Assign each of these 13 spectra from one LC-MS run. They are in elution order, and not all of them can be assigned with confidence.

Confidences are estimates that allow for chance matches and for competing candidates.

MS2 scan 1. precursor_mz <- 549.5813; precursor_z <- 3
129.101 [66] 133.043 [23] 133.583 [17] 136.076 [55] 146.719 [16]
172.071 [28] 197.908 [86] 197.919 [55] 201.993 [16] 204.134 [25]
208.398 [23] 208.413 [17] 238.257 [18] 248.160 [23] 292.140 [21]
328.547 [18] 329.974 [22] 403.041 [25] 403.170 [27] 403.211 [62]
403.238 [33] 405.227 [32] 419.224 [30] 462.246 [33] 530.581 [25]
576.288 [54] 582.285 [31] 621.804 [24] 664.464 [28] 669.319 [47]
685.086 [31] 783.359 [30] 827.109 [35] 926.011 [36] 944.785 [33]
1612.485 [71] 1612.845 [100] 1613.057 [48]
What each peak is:
y1-H2O: 129.101
immonium C(cam): 133.043
immonium Y: 136.076
y2: 248.160
b2: 292.140
b3: 405.227
y4: 419.224
b4: 462.246
b5: 576.288
y5: 582.285
y6: 669.319
y7: 783.359
Proposed sequence: (cam)-HPIGNC(cam)QNSYGNTK
How sure: tentative, 45%
Lower-ranked matches: H(cam)PIGNC(cam)QNSYGNTK - speculative, 25%
Same sequence; the site is what is uncertain.

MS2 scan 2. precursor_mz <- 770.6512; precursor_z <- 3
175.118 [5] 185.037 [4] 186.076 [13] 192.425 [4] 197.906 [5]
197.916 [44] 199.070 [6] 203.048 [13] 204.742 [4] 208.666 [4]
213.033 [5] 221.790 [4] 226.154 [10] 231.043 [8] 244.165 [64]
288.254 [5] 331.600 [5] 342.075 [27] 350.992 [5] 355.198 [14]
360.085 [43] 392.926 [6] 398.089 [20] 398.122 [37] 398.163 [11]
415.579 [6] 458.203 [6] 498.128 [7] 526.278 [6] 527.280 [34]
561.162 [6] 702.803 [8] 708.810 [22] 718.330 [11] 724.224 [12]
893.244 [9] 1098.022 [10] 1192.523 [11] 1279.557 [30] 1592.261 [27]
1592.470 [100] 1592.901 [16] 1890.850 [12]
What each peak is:
a2: 203.048
b2-H2O: 213.033
y2-H2O: 226.154
b2: 231.043
y2: 244.165
b3-H2O: 342.075
y3-H2O: 355.198
b3: 360.085
b5: 561.162
y12++: 708.810
b6: 724.224
y10: 1192.523
y11: 1279.557
Proposed sequence: C(pyrocam)SESNYAVHSNSC(cam)SNKEEPK
How sure: tentative, 40%

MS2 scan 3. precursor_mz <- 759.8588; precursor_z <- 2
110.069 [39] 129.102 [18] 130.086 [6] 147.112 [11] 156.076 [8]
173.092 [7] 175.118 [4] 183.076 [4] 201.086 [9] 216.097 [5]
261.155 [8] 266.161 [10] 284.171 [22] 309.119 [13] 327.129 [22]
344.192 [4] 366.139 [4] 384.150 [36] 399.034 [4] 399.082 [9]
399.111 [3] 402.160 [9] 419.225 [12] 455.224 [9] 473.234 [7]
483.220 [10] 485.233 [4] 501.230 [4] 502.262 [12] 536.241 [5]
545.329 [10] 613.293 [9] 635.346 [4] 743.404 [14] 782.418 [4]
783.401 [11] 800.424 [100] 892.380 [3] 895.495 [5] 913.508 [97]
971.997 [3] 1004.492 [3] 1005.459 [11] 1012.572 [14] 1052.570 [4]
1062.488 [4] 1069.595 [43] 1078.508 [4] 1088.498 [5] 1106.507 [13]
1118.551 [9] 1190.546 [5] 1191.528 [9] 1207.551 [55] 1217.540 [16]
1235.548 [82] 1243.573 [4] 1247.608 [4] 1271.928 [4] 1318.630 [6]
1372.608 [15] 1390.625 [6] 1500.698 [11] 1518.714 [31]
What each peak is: nothing assigned
Proposed sequence: unassigned

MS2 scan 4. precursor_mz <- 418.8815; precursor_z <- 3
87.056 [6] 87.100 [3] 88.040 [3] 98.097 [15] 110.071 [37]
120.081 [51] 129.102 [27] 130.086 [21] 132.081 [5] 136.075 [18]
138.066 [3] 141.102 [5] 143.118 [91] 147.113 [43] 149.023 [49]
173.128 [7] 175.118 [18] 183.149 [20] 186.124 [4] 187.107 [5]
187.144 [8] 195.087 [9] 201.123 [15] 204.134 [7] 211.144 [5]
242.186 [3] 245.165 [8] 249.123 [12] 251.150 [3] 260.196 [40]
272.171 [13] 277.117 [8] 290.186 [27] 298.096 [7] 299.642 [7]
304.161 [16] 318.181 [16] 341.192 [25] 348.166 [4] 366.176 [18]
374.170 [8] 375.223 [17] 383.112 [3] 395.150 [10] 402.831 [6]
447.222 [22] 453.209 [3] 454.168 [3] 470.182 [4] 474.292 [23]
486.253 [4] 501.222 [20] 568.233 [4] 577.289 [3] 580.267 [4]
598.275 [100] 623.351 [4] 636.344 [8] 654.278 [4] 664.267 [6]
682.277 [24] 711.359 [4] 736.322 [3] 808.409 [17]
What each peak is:
immonium H: 110.071
immonium F: 120.081
y1-H2O: 129.102
y1-NH3: 130.086
a1: 143.118
y1: 147.113
internal PL-CO: 183.149
y2-H2O: 186.124
y2-NH3: 187.107
internal HG: 195.087
y2: 204.134
internal PL: 211.144
internal FE-CO: 249.123
internal FE: 277.117
a2: 290.186
internal C(cam)H: 298.096
y5++: 299.642
b2: 318.181
y3: 341.192
internal FEP: 374.170
internal PC(cam)H: 395.150
b3: 447.222
y4: 501.222
y5: 598.275
y6: 711.359
y7: 808.409
Proposed sequence: (cam)-IFEPLPC(cam)HGK
How sure: fair, 70%

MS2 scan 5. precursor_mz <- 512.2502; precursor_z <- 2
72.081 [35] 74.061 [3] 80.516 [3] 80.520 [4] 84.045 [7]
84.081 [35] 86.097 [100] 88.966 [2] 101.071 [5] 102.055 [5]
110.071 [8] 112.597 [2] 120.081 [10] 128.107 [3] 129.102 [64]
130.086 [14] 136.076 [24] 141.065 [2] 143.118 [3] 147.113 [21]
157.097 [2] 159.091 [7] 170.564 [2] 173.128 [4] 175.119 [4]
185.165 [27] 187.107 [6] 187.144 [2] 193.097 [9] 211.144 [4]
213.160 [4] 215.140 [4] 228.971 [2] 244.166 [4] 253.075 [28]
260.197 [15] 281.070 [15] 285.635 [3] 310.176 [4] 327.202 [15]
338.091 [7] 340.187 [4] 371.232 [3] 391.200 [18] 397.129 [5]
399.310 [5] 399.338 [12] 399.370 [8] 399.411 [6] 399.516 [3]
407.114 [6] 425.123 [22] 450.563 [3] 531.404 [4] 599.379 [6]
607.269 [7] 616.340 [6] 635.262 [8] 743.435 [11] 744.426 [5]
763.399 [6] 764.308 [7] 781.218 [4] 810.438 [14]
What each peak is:
immonium E-H2O: 84.045
immonium K-NH3: 84.081
immonium L/I: 86.097
immonium E: 102.055
immonium H: 110.071
y1-H2O: 129.102
y1-NH3: 130.086
y1: 147.113
a2: 253.075
y2: 260.197
b2: 281.070
b3: 338.091
internal PLE: 340.187
y3-H2O: 371.232
a4: 397.129
b4-H2O: 407.114
b4: 425.123
y5: 599.379
a6: 607.269
b6: 635.262
y7: 743.435
b7: 764.308
Proposed sequence: C(pyrocam)HGSPLELK
How sure: fair, 75%

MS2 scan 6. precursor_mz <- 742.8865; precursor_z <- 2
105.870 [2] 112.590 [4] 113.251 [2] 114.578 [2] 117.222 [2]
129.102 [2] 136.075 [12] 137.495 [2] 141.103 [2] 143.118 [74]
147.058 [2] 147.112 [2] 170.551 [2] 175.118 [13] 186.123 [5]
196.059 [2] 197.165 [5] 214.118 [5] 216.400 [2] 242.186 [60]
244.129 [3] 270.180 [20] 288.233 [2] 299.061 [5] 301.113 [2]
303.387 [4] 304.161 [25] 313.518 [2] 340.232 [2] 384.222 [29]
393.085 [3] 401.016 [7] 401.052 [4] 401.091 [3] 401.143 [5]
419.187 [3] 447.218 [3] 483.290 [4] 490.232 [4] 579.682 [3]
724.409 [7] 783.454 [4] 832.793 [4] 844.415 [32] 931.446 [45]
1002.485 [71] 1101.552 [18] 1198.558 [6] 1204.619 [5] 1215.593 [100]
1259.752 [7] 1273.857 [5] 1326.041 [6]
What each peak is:
a1: 143.118
y1: 175.118
internal VN-CO: 186.123
internal VN: 214.118
a2: 242.186
b2: 270.180
y2: 304.161
b3: 384.222
y3: 419.187
b4: 483.290
y7: 844.415
y8: 931.446
y9: 1002.485
y10: 1101.552
y11-NH3: 1198.558
y11: 1215.593
Proposed sequence: (cam)-LVNVASPNTIDER
How sure: tentative, 55%

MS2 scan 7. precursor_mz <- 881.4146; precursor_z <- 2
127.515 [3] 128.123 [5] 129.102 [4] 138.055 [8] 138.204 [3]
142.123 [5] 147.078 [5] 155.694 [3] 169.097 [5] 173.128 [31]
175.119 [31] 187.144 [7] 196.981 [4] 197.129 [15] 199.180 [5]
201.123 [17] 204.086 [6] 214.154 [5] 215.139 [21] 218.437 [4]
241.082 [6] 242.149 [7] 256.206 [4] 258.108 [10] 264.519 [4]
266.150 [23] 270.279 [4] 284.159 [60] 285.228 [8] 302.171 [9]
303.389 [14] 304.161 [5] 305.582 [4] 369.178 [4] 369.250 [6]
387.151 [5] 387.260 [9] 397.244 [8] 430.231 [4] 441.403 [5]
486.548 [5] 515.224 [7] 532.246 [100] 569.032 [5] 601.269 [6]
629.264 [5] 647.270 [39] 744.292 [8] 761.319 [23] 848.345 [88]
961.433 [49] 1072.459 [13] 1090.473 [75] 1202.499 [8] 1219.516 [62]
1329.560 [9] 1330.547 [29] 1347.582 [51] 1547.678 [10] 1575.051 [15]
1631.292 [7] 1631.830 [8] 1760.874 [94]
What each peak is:
internal SI-CO: 173.128
y1: 175.119
a2: 187.144
b2-H2O: 197.129
internal SI: 201.123
internal IQ-CO: 214.154
b2: 215.139
internal IQ: 242.149
internal QE: 258.108
b3-H2O: 284.159
b3: 302.171
y2: 304.161
internal QEE: 387.151
b4-H2O: 397.244
internal TSIQ: 430.231
y4-NH3: 515.224
y4: 532.246
y5-H2O: 629.264
y5: 647.270
y6-NH3: 744.292
y6: 761.319
y7: 848.345
y8: 961.433
y9-H2O: 1072.459
y9: 1090.473
y10-NH3: 1202.499
y10: 1219.516
y11-H2O: 1329.560
y11-NH3: 1330.547
y11: 1347.582
y13: 1547.678
Proposed sequence: ITSIQEELSNN(deam)NNER
How sure: good, 95%

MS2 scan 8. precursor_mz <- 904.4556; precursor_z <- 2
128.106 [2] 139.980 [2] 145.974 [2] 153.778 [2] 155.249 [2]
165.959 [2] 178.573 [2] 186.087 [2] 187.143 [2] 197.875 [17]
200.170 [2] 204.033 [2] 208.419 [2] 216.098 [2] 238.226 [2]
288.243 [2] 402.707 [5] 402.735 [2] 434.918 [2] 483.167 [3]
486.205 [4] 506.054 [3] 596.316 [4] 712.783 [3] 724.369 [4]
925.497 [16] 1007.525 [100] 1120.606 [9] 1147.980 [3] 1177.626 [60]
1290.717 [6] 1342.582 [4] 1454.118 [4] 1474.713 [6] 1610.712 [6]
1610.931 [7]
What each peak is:
b2: 186.087
y6: 596.316
y7: 724.369
y10: 1007.525
y11: 1120.606
y12: 1177.626
y13: 1290.717
Proposed sequence: GQQGM(ox)IGLP(ox)GIQGPP(ox)GPR
How sure: speculative, 35%

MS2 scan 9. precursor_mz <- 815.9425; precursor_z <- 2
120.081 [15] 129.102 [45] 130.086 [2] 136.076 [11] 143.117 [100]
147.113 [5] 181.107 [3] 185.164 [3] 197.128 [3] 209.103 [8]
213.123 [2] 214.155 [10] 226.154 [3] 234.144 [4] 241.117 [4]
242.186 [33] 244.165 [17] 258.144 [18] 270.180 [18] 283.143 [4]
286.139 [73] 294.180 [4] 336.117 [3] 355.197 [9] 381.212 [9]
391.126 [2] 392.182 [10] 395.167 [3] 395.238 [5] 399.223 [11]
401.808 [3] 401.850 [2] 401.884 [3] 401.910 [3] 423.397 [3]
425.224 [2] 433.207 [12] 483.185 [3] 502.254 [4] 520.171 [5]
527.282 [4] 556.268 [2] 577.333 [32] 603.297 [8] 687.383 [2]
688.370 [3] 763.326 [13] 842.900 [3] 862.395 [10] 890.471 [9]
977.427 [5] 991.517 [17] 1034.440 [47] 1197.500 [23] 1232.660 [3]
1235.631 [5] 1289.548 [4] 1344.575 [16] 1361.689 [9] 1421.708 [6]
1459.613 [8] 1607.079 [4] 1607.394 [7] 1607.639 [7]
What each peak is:
immonium F: 120.081
a1: 129.102
y1-NH3: 130.086
y1: 147.113
y2: 234.144
a2: 242.186
b2: 270.180
y3: 381.212
b3: 399.223
b4: 527.282
y5: 577.333
y6-H2O: 687.383
y6-NH3: 688.370
y8: 890.471
y9: 991.517
y11: 1232.660
Proposed sequence: (cam)-VLEQLTGQQPVFSK
How sure: fair, 75%

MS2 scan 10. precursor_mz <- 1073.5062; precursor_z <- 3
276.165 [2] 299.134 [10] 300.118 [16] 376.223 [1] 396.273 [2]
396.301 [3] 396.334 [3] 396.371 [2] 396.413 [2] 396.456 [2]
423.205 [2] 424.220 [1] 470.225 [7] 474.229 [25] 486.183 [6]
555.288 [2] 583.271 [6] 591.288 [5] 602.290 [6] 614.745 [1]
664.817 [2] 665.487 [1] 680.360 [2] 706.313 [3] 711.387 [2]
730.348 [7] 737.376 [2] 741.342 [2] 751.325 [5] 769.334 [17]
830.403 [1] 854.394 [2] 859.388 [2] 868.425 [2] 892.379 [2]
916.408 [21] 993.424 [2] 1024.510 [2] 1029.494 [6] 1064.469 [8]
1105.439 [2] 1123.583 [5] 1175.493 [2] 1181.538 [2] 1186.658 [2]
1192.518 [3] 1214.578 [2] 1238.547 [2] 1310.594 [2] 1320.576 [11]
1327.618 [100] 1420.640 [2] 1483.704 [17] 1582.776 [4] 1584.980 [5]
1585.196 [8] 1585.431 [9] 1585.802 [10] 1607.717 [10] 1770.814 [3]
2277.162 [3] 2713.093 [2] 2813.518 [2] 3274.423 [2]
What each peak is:
internal P(ox)GQ: 299.134
b3: 300.118
internal P(ox)GEIG: 470.225
y4: 474.229
b5: 486.183
internal P(ox)GEP(ox)GI: 583.271
y6: 602.290
y7: 730.348
a8: 741.342
b8-H2O: 751.325
b8: 769.334
y8: 859.388
y9: 916.408
y10: 1029.494
b12: 1181.538
y12: 1214.578
b13: 1238.547
y13-NH3: 1310.594
y13: 1327.618
y15: 1483.704
y16: 1582.776
Proposed sequence: GEP(ox)GEP(ox)GIP(ox)GEIGPIGMVGVP(ox)GQIGEQGAP(ox)GER
How sure: speculative, 35%

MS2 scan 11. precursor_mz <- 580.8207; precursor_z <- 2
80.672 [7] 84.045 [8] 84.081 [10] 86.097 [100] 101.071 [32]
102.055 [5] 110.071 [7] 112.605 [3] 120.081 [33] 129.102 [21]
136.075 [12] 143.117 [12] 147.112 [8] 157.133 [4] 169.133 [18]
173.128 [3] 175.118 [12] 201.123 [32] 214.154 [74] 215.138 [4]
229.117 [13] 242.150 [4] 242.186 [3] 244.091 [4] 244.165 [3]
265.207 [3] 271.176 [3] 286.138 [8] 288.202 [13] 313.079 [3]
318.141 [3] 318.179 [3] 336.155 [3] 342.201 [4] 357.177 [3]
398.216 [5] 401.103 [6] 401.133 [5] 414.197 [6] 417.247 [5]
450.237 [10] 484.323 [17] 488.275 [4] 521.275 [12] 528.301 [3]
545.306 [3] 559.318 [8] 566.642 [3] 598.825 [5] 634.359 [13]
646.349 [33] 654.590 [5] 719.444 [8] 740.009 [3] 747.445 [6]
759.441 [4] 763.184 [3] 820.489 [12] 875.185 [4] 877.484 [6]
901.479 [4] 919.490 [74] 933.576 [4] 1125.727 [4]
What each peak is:
immonium K-NH3: 84.081
immonium L/I: 86.097
a1: 101.071
y1-H2O: 129.102
y1: 147.112
internal DL-CO: 201.123
a2: 214.154
internal DL: 229.117
b2: 242.150
a3: 271.176
internal IGD: 286.138
internal DLI: 342.201
b4: 414.197
y4: 450.237
y5: 521.275
y6: 634.359
y7: 747.445
y9-H2O: 901.479
y9: 919.490
Proposed sequence: (cam)-AIGDLIATAMK
How sure: fair, 75%

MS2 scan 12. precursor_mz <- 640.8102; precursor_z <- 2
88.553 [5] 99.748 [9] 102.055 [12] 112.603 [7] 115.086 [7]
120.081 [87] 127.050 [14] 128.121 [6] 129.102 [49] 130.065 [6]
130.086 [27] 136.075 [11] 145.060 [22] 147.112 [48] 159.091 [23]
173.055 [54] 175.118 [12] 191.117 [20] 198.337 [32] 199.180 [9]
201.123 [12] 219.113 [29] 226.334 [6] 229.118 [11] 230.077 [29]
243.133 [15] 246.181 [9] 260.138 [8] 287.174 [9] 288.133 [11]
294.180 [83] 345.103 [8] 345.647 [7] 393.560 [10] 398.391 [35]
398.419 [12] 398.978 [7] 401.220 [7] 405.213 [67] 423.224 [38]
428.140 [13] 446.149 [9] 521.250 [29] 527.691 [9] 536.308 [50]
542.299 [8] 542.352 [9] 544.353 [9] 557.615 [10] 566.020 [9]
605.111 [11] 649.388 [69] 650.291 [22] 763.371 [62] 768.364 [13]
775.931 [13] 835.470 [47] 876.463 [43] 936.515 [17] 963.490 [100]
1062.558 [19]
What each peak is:
immonium E: 102.055
immonium F: 120.081
y1-H2O: 129.102
y1-NH3: 130.086
a2: 145.060
y1: 147.112
immonium W: 159.091
b2: 173.055
b3: 230.077
internal IE: 243.133
internal TW-CO: 260.138
internal TW: 288.133
y2: 294.180
b4: 345.103
internal TWL: 401.220
y3-H2O: 405.213
y3: 423.224
b5-H2O: 428.140
b5: 446.149
y4: 536.308
internal WLIE: 542.299
y5: 649.388
y6: 835.470
y7: 936.515
Proposed sequence: N(deam)GGDTWLIEFK
How sure: firm, 99%

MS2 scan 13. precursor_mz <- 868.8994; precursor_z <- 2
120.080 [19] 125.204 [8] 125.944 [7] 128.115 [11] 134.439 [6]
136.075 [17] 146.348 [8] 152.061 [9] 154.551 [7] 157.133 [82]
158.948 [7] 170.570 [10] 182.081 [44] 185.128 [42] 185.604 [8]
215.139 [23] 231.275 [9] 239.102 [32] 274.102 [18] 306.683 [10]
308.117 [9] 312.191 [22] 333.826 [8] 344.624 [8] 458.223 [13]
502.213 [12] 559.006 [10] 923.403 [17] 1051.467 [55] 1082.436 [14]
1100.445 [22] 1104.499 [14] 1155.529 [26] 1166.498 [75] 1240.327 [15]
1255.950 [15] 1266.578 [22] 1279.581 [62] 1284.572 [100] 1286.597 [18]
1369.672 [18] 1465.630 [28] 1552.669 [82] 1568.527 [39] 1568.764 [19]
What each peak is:
immonium F: 120.080
immonium Y: 136.075
a2: 157.133
y1: 182.081
b2: 185.128
internal LT: 215.139
y2: 239.102
internal SGE: 274.102
b5: 458.223
y8: 923.403
y9: 1051.467
y10: 1166.498
b12-H2O: 1266.578
y11: 1279.581
b12: 1284.572
y13: 1465.630
y14: 1552.669
Proposed sequence: ALSGELDQTFAELTGY with a sodium ion in place of a proton (+21.982 Da); the site is not settled
How sure: good, 90%

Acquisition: Species of origin: Schistosoma mansoni. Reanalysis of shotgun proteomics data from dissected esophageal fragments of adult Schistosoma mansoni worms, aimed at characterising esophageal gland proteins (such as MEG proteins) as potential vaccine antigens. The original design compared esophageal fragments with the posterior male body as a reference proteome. Recorded for this sample: material: esophageal fragment of adult worm; time: adult, 45 days after mouse infection. Cleaved with trypsin. Instrument for these spectra: Q Exactive HF.